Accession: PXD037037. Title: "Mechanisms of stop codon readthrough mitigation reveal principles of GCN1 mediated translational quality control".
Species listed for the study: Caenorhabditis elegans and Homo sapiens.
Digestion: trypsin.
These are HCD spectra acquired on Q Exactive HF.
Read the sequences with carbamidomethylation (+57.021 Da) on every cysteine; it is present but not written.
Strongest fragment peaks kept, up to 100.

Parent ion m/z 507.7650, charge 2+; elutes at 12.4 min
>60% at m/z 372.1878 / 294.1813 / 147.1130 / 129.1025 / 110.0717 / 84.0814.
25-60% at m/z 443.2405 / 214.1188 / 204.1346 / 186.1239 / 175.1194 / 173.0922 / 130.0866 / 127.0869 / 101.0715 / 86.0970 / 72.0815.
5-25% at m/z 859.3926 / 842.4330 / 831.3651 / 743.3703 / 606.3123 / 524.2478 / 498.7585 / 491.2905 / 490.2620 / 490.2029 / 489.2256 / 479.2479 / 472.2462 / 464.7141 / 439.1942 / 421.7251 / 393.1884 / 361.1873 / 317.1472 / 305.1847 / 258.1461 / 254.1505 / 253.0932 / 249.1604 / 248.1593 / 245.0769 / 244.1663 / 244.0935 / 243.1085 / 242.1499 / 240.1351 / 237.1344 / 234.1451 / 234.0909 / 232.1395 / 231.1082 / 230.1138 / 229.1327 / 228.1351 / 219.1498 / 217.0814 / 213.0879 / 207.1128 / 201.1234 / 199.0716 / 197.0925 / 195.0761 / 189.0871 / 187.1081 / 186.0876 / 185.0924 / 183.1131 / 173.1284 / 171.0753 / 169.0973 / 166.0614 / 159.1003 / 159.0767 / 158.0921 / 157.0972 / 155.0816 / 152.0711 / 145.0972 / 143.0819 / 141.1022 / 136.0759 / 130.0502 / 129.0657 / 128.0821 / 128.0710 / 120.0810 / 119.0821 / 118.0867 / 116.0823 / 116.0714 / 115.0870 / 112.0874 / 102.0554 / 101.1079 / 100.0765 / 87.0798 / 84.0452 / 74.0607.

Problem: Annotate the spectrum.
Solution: 147.1130 = y1, 204.1346 = y2, 305.1847 = y3, 606.3123 = y6, 743.3703 = y7, 372.1878 = y7++, 842.4330 = y8, 421.7251 = y8++, 472.2462 = y9++, 173.0922 = b2, 524.2478 = b5, 129.1025 = y1-H2O, 130.0866 = y1-NH3, 186.1239 = y2-H2O, 187.1081 = y2-NH3, 155.0816 = b2-H2O, 254.1505 = b3-H2O, 145.0972 = a2, 244.1663 = a3, 498.7585 = parent-H2O++, 240.1351 = internal-VTG-H2O, 258.1461 = internal-VTG, 439.1942 = internal-VHDS, 72.0815 = imm. V, 74.0607 = imm. T, 84.0814 = imm. K-NH3, 101.1079 = imm. K, 110.0717 = imm. H

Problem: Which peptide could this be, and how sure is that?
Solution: {"ATVHDSVTGK": "very high"}

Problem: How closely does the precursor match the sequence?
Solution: The calculated m/z comes out at 507.7644, for an error of +1.3 ppm.

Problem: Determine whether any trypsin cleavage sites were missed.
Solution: Zero.

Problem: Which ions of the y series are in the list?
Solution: y1, y2, y3, y6, y7, y8 and y9.